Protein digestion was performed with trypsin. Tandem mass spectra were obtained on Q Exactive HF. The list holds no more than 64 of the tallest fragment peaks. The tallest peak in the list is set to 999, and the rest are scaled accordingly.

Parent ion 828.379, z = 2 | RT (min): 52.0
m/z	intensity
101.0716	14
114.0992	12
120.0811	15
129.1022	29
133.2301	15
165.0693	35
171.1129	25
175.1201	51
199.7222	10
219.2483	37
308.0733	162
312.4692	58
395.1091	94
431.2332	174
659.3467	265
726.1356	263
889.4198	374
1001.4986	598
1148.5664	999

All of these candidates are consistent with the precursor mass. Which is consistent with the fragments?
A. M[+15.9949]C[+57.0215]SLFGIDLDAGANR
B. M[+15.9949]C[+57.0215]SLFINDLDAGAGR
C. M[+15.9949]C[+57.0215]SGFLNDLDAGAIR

The answer is B.

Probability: 99%
Peak assignments:
| m/z | ion |
|---|---|
| 120.0811 | immonium F |
| 175.1201 | y1 |
| 308.0733 | b2 |
| 395.1091 | b3 |
| 431.2332 | y5 |
| 659.3467 | y7 |
| 1001.4986 | y10 |
| 1148.5664 | y11 |